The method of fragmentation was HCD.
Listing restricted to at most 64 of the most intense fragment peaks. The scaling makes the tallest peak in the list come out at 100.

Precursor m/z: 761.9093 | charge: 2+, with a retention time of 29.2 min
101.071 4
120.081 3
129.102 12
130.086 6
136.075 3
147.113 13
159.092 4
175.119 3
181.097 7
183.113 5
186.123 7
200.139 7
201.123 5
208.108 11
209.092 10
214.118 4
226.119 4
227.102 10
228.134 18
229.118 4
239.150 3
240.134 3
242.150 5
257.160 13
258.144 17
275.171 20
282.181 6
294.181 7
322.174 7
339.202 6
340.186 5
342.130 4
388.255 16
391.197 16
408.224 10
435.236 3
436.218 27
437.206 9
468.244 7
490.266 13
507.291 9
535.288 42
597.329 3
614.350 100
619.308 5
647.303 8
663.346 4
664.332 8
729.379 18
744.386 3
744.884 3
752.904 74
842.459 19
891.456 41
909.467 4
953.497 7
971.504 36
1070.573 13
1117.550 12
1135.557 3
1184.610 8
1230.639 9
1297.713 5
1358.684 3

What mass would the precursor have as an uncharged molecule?
1521.804 Da [(m/z − 1.00728) × 2].

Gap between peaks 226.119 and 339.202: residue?
Gap: 113.083 | Match: leucine or isoleucine (L/I) | Residue mass: 113.084

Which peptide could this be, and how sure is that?
QPLNVEIDPEIQK 99%

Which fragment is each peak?
- 101.07: a1
- 129.10: y1-H2O
- 130.09: y1-NH3
- 147.11: y1
- 186.12: int. NV-CO
- 200.14: int. LN-CO
- 201.12: int. VE-CO
- 208.11: b2-H2O
- 209.09: b2-NH3
- 214.12: int. NV
- 226.12: b2
- 227.10: int. PE
- 228.13: int. LN
- 229.12: int. VE
- 242.15: int. IQ
- 257.16: y2-H2O
- 258.14: y2-NH3
- 275.17: y2
- 322.17: b3-NH3
- 339.20: b3
- 340.19: int. PEI
- 342.13: int. DPE
- 388.26: y3
- 435.24: b4-H2O
- 436.22: b4-NH3
- 468.24: int. PEIQ
- 535.29: b5-NH3
- 597.33: y5-NH3
- 614.35: y5
- 663.35: b6-H2O
- 664.33: b6-NH3
- 729.38: y6
- 752.90: precursor-H2O²⁺
- 842.46: y7
- 891.46: b8-H2O
- 909.47: b8
- 953.50: y8-H2O
- 971.50: y8
- 1070.57: y9
- 1117.55: b10-H2O
- 1135.56: b10
- 1184.61: y10
- 1230.64: b11-H2O
- 1358.68: b12-H2O

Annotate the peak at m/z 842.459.
For m/z 842.459, the assignment is y7: the last 7 residues (IDPEIQK), charge 1+.